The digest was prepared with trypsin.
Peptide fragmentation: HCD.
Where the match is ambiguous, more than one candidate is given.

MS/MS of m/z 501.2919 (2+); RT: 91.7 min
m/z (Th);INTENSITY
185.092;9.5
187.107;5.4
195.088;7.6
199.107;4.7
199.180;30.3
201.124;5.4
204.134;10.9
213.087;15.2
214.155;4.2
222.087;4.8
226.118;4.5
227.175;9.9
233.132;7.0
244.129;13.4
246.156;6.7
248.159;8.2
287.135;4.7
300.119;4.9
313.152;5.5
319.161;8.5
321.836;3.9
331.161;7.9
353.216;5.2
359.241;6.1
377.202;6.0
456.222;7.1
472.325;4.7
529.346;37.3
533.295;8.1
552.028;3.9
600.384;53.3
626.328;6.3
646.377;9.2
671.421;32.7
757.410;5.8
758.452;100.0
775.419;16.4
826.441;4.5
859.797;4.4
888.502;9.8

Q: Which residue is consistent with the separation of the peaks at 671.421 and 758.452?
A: Spacing 87.031 -> serine (S), residue mass 87.032.

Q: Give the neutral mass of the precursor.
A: Neutral mass = 2 × (m/z − 1.00728) = 1000.569 Da.

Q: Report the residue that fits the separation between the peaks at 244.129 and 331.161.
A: The difference is 87.032, which corresponds to serine (S), residue mass 87.032.

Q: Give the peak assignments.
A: 246.156 is y2 +AR, 359.241 is y3 +L, 472.325 is y4 +L, 529.346 is y5 +G, 600.384 is y6 +A, 671.421 is y7 +A, 758.452 is y8 +S, 244.129 is b3 +SGV, 331.161 is b4 +S, 226.118 is b3-H2O, 313.152 is b4-H2O, 187.107 is internal-VS, 199.180 is internal-LL-CO, 227.175 is internal-LL, 287.135 is internal-SAAG

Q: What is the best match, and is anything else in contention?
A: SGVSAAGLLAR (confidence 99%)

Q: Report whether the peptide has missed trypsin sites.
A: No site was missed.